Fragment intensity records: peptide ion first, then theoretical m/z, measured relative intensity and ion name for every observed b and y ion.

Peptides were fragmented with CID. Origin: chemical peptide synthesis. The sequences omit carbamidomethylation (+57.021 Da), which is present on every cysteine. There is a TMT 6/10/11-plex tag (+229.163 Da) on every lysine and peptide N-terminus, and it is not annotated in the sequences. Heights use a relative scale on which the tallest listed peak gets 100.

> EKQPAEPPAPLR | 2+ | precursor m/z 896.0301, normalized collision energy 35
359.213 2 b1
385.256 1 y3
553.346 1 y5
571.335 3 b6++
619.861 2 b7++
650.398 100 y6
668.387 1 b8++
703.906 5 b9++
716.471 17 b2
779.441 1 y7
808.974 3 b11++
844.529 19 b3
850.478 1 y8
941.582 1 b4
947.531 14 y9
1012.619 8 b5
1075.589 3 y10
1141.662 85 b6
1406.804 3 b9
1432.847 3 y11
1616.941 2 b11

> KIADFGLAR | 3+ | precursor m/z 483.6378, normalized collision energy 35
175.119 5 y1
294.218 7 b1++
350.760 7 b2++
386.278 7 b3++
416.262 2 y4
443.792 100 b4++
517.326 3 b5++
545.837 25 b6++
563.330 42 y5
587.428 2 b1
602.379 31 b7++
637.897 31 b8++
678.357 4 y6
749.394 4 y7
862.478 2 y8

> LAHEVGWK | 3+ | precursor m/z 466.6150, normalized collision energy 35
276.179 19 b3++
281.681 2 y2++
340.700 100 b4++
343.254 1 b1
359.726 3 y4++
376.276 51 y1
390.234 52 b5++
414.291 7 b2
418.745 43 b6++
424.247 2 y5++
511.785 6 b7++
551.350 16 b3
562.355 21 y2
619.377 70 y3
680.393 7 b4
718.445 15 y4
836.483 2 b6
847.488 1 y5

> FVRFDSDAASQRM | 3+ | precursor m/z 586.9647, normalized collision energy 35
316.708 10 b3++
377.239 5 b1
390.242 2 b4++
434.218 2 y3
447.755 98 b5++
476.307 7 b2
491.271 7 b6++
521.250 12 y4
548.785 100 b7++
564.243 10 y10++
592.287 7 y5
619.822 21 b9++
642.294 2 y11++
663.324 90 y6
691.828 2 y12++
727.367 17 b11++
778.351 7 y7
779.477 2 b4
865.383 40 y8

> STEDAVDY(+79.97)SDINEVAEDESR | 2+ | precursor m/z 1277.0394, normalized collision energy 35
391.194 9 y3
418.250 2 b2
506.221 9 y4
547.292 15 b3
635.263 5 y5
638.786 4 y11++
662.319 87 b4
706.300 25 y6
733.357 24 b5
805.369 25 y7
832.425 29 b6
861.331 7 y14++
910.865 8 y15++
934.411 20 y8
946.383 17 y16++
947.452 91 b7
1003.897 9 y17++
1048.454 39 y9
1068.418 6 y18++
1118.942 17 y19++
1161.538 100 y10
1190.482 26 b8
1363.597 15 y12
1392.541 61 b10
1505.625 17 b11
1606.627 59 y13
1619.668 13 b12
1721.654 18 y14
1748.710 11 b13
1820.722 12 y15
1847.779 20 b14
1891.759 58 y16
1918.816 4 b15

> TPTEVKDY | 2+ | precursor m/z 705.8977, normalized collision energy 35
331.218 21 b1
529.318 1 b3
540.792 5 y7++
557.847 10 b6++
615.361 100 b7++
654.366 7 y3
658.361 10 b4
753.434 10 y4
757.429 3 b5
882.477 3 y5
983.525 2 y6
1080.578 54 y7

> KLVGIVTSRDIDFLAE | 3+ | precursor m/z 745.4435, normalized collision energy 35
219.098 2 y2
294.218 4 b1++
350.760 12 b2++
400.294 18 b3++
428.805 12 b4++
485.347 16 b5++
534.881 14 b6++
587.428 6 b1
628.921 6 b8++
689.864 4 y12++
700.512 4 b2
707.361 6 y6
764.485 14 b10++
799.581 4 b3
821.027 12 b11++
822.388 2 y7
856.602 2 b4
878.540 61 b12++
952.074 82 b13++
969.686 2 b5
978.489 2 y8
1008.617 100 b14++
1044.135 29 b15++
1065.521 2 y9
1166.569 6 y10
1265.637 4 y11
1435.743 6 y13

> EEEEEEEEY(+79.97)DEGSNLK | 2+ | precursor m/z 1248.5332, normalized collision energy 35
359.213 4 b1
376.276 12 y1
488.255 16 b2
489.360 13 y2
603.403 11 y3
617.298 23 b3
690.435 6 y4
746.341 31 b4
747.456 45 y5
875.383 46 b5
876.499 100 y6
991.526 18 y7
1004.426 47 b6
1133.468 43 b7
1234.555 9 y8
1262.511 24 b8
1363.598 7 y9
1492.641 2 y10
1505.541 18 b9
1620.568 72 b10
1621.683 37 y11
1749.610 24 b11
1750.726 15 y12
1806.632 6 b12
1879.768 4 y13
1893.664 2 b13